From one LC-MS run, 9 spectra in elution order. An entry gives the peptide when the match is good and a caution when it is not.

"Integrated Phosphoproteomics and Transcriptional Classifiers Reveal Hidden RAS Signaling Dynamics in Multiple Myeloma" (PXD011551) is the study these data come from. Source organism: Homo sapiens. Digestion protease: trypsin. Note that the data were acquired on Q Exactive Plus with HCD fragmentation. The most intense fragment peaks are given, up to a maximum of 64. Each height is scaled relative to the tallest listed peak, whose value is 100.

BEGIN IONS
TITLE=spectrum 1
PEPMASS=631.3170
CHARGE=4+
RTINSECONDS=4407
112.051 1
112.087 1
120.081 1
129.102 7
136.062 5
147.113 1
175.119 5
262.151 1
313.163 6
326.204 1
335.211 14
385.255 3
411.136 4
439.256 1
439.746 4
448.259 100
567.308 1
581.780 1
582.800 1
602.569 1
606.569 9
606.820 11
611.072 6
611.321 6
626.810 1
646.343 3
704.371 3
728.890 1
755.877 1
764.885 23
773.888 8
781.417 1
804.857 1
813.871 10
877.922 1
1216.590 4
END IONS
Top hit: SRS[Phospho]PITTNHRPSPDPEQRPLR with an M+1 precursor [75%]; else S[Phospho]RSPITTNHRPSPDPEQRPLR with an M+1 precursor [15%]
Localization is not certain.
From protein: Transcription factor ETV6 (ETV6, P41212)
Taxon: Homo sapiens
Ion assignments (first sequence): 112.087 Imm-R-17, 175.119 y1, 262.151 b5-98(2+), 313.163 b3-98, 335.211 y5(2+), 385.255 y3, 411.136 b3, 439.256 y7-18(2+), 439.746 y7-17(2+), 448.259 y7(2+), 606.569 precursor-98(4+), 606.820 precursor-98(4+)+i, 626.810 precursor-17(4+), 646.343 y11(2+), 704.371 y18(3+), 764.885 b14-98(2+), 813.871 b14(2+)

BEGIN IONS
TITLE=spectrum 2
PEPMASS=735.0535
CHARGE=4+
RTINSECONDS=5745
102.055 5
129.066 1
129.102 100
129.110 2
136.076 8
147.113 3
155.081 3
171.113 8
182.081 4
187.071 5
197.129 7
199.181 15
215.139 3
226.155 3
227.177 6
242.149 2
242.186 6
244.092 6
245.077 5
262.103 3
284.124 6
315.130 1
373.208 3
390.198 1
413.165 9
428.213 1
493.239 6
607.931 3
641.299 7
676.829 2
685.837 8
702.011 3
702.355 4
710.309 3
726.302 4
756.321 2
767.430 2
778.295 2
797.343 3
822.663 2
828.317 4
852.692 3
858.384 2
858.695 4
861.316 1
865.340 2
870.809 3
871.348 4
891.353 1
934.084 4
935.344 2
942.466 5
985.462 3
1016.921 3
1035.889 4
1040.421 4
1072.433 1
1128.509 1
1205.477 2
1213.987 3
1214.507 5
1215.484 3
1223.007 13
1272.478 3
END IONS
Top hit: none found

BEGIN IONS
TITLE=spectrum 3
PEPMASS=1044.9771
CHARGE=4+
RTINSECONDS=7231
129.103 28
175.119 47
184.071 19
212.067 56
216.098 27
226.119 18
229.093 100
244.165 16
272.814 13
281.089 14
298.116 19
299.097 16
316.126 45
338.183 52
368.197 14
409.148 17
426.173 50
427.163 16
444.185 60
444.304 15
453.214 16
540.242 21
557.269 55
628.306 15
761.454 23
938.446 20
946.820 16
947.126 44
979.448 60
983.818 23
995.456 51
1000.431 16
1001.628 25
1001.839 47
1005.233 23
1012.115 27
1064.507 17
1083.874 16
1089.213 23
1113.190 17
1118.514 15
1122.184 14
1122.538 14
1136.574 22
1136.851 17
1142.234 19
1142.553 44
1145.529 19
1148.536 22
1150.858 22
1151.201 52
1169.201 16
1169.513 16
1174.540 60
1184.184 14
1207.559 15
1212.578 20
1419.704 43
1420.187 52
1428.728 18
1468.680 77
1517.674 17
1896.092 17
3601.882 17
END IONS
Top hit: NNSQIASGQNQPQAAAGSHQLSMGQPHNAAGPS[Phospho]PHT[Phospho]LRR with an M+1 precursor [40%]; else NNSQIASGQNQPQAAAGSHQLS[Phospho]MGQPHNAAGPSPHT[Phospho]LRR with an M+1 precursor [10%]; else NNSQIASGQNQPQAAAGSHQLS[Phospho]MGQPHNAAGPS[Phospho]PHTLRR with an M+1 precursor [10%]; else NNSQIASGQNQPQAAAGS[Phospho]HQLSMGQPHNAAGPSPHT[Phospho]LRR with an M+1 precursor [10%]
Localization is not certain.
Ion assignments (first sequence): 175.119 y1, 212.067 b2-17, 216.098 internal SQ, 226.119 internal QP, 229.093 b2, 298.116 b3-18, 299.097 b3-17, 316.126 b3, 426.173 b4-18, 427.163 b4-17, 444.185 b4, 444.304 y3, 540.242 b5-17, 557.269 b5, 628.306 b6, 761.454 y6-98, 995.456 b20(2+), 1012.115 y28(3+), 1420.187 y27-98(2+), 1468.680 y28-98(2+), 1517.674 y28(2+)

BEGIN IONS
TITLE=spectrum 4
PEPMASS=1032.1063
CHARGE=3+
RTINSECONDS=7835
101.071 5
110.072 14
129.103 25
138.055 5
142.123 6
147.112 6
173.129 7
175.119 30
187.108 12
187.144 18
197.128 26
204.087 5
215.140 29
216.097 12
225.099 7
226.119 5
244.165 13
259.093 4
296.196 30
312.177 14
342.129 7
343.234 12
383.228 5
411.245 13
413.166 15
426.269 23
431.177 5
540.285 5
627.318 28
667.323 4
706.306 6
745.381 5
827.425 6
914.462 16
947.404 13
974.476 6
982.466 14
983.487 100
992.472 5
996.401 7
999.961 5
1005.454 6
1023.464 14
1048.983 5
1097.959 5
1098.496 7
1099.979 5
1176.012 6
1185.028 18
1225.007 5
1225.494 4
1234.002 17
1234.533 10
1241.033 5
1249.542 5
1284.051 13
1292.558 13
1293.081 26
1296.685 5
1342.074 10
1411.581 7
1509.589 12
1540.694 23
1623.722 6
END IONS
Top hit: LTVSQGNTSVQQDKS[Phospho]DES[Phospho]DSSLSEVHR with an M+1 precursor [75%]; else LTVSQGNTS[Phospho]VQQDKSDES[Phospho]DSSLSEVHR with an M+1 precursor [5%]
Localization is not certain.
Ion assignments (first sequence): 101.071 Imm-Q, 110.072 Imm-H, 175.119 y1, 187.144 a2, 197.128 b2-18, 215.140 b2, 296.196 b3-18, 312.177 y2, 383.228 b4-18, 411.245 y3, 540.285 y4, 627.318 y5, 827.425 y7, 914.462 y8, 1097.959 y19-98(2+), 1098.496 y10-98, 1185.028 b22-98(2+), 1225.007 b22-18(2+), 1225.494 b22-17(2+), 1234.002 b22(2+), 1509.589 y13-98

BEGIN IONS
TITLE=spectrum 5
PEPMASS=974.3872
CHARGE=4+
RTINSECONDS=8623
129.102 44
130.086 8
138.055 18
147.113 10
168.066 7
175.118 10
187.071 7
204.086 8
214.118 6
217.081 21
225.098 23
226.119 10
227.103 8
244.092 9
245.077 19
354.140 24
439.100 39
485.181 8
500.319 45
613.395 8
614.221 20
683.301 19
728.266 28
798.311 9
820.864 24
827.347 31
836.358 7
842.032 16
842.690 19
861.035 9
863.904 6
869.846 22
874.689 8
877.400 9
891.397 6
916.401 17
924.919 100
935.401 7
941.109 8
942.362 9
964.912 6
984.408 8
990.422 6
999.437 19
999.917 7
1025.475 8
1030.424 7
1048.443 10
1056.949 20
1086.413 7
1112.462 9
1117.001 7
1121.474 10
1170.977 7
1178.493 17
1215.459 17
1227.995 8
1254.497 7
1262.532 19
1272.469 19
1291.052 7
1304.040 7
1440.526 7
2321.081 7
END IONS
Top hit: SHEMENVDSGEGPANEDEDIGDDS[Phospho]MKVKDEYSER with an M+1 precursor [98%]
Formula: C152H234N43O71PS2
From protein: Zinc finger protein Aiolos (IKZF3, Q9UKT9)
Taxon: Homo sapiens
Ion assignments: 175.118 y1, 187.071 internal GE, 214.118 internal NV, 217.081 internal SE, 225.098 b2, 226.119 internal GPA, 244.092 internal EN, 245.077 internal ED, 354.140 b3, 485.181 b4, 614.221 b5, 683.301 y5, 728.266 b6, 820.864 y14-98(2+), 869.846 y14(2+), 874.689 y22(3+), 877.400 y15-98(2+), 942.362 b8, 999.437 y17-98(2+), 1056.949 y18-98(2+), 1086.413 b10, 1121.474 y19-98(2+), 1178.493 y20-98(2+), 1215.459 b11, 1254.497 y21-17(2+), 1262.532 y22-98(2+), 1272.469 b12, 1291.052 y23-98(2+)

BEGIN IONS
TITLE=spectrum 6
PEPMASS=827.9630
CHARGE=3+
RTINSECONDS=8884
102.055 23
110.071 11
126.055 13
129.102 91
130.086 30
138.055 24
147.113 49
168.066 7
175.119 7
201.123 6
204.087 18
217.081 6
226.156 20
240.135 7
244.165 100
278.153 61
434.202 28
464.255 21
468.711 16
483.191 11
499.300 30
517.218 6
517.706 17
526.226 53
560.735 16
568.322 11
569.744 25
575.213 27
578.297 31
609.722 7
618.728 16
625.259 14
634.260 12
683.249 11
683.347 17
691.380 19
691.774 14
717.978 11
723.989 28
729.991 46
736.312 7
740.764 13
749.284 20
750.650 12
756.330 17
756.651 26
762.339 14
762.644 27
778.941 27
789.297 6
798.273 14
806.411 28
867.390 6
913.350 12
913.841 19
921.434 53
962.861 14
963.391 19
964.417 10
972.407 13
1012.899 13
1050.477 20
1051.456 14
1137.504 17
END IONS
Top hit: KRVDS[Phospho]DS[Phospho]DS[Phospho]DSEDDINSVMK [85%]; else KRVDS[Phospho]DS[Phospho]DSDS[Phospho]EDDINSVMK [10%]
Localization is not certain.
Formula: C87H147N26O50P3S
Error: -0.9 ppm
From protein: Nipped-B-like protein (NIPBL, Q6KC79)
Taxon: Homo sapiens
Ion assignments (first sequence): 102.055 Imm-E, 129.102 y1-18, 130.086 y1-17, 147.113 y1, 278.153 y2, 464.255 y4, 483.191 b8-98(2+), 499.300 b4, 568.322 b5-98, 578.297 y5, 683.347 b6-98, 691.380 y6, 806.411 y7, 921.434 y8, 1050.477 y9, 1137.504 y10

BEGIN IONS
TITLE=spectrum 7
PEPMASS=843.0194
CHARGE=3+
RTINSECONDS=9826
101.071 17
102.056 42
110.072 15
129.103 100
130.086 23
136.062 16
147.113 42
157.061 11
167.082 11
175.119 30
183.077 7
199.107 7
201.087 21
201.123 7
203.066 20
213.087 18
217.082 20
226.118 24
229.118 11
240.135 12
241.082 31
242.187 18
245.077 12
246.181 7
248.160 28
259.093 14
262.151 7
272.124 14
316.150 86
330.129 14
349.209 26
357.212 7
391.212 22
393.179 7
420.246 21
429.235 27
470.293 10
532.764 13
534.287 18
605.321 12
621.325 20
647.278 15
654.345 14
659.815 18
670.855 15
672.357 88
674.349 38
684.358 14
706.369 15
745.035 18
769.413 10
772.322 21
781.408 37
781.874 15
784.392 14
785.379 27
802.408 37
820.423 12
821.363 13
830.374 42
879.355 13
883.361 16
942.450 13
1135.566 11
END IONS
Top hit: SDILKDPPS[Phospho]EANS[Phospho]IQS[Phospho]ANATTK [95%]
Formula: C95H162N27O47P3
Error: +1.4 ppm
From protein: RING1 and YY1-binding protein (RYBP, Q8N488)
Taxon: Homo sapiens
Ion assignments: 101.071 Imm-Q, 102.056 Imm-E, 129.103 y1-18, 130.086 y1-17, 147.113 y1, 183.077 internal EA-18, 201.087 internal EA, 201.123 internal DI-28, 203.066 b2, 213.087 internal DP, 229.118 internal DI, 242.187 internal LK, 248.160 y2, 316.150 b3, 349.209 y3, 357.212 internal LKD, 420.246 y4, 429.235 b4, 532.764 b10-98(2+), 534.287 y5, 605.321 y6, 654.345 b6-18, 672.357 b6, 674.349 y7-98, 769.413 b7, 772.322 y7, 802.408 y8-98, 879.355 y16-98(2+), 883.361 y8-17, 1135.566 b11-98

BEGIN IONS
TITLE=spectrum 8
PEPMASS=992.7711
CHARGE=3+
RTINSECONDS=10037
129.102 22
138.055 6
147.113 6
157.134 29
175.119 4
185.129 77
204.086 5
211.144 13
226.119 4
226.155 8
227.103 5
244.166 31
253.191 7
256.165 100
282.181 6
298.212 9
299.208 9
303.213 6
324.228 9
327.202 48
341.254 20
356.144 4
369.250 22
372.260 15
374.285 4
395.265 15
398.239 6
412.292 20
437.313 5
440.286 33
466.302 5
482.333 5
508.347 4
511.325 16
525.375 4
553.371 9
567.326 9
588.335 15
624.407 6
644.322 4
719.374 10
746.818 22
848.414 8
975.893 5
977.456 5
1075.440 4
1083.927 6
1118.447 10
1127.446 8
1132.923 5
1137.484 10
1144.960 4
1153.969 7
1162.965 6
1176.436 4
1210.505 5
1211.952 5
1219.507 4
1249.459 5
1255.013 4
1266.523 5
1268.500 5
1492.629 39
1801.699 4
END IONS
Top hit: LAALALASSENS[Phospho]SSTPEEC[Carbamidomethyl]EEMSEKPK with an M+1 precursor [25%]; else LAALALASSENSSST[Phospho]PEEC[Carbamidomethyl]EEMSEKPK with an M+1 precursor [25%]; else LAALALASSENSS[Phospho]STPEEC[Carbamidomethyl]EEMSEKPK with an M+1 precursor [20%]; else LAALALASS[Phospho]ENSSSTPEEC[Carbamidomethyl]EEMSEKPK with an M+1 precursor [15%]
Localization is not certain.
From protein: Nucleolar protein 56 (NOP56, O00567)
Taxon: Homo sapiens
Ion assignments (first sequence): 129.102 y1-18, 147.113 y1, 157.134 a2, 185.129 b2, 226.155 y2-18, 227.103 internal PE, 244.166 y2, 256.165 b3, 298.212 internal LAL, 327.202 internal AALA, 341.254 a4, 356.144 internal PEE, 369.250 b4, 372.260 y3, 412.292 a5, 440.286 b5, 525.375 a6, 553.371 b6, 588.335 y5, 624.407 b7, 719.374 y6, 746.818 y12(2+), 848.414 y7, 977.456 y8, 1132.923 y19(2+), 1137.484 y9, 1266.523 y10, 1268.500 y22(2+), 1492.629 y12

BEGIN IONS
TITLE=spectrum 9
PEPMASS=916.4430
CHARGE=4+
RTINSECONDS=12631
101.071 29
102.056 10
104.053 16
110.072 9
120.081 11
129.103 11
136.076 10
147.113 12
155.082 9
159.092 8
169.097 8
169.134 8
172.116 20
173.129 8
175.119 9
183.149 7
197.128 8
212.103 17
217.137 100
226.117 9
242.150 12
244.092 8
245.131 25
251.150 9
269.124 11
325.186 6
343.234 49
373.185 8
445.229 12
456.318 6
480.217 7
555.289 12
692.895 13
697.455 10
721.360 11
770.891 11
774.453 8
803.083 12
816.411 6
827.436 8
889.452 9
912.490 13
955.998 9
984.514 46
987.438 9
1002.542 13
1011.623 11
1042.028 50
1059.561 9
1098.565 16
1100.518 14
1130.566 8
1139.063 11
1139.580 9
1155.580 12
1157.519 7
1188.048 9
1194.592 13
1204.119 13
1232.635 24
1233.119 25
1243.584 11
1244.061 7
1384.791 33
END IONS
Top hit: S[Phospho]ISREPS[Phospho]PALGPNLDGSGLLPRPIFYC[Carbamidomethyl]SFPTR with an M+1 precursor [65%]; else SIS[Phospho]REPS[Phospho]PALGPNLDGSGLLPRPIFYC[Carbamidomethyl]SFPTR with an M+1 precursor [25%]
Localization is not certain.
From protein: E3 ubiquitin-protein ligase TRIM56 (TRIM56, Q9BRZ2)
Taxon: Homo sapiens
Ion assignments (first sequence): 102.056 Imm-E, 120.081 Imm-F, 136.076 Imm-Y, 175.119 y1, 242.150 internal ALG, 269.124 internal GPN, 325.186 internal PNL, 373.185 internal SRE, 555.289 b5-98, 770.891 y12(2+), 803.083 y21(3+), 827.436 y13(2+), 912.490 y15(2+), 955.998 y16(2+), 984.514 y17(2+), 987.438 b9-98, 1042.028 y18(2+), 1098.565 y19(2+), 1100.518 b10-98, 1139.063 b22-98(2+), 1155.580 y20(2+), 1157.519 b11-98, 1188.048 b22(2+), 1204.119 y21(2+), 1232.635 y22(2+)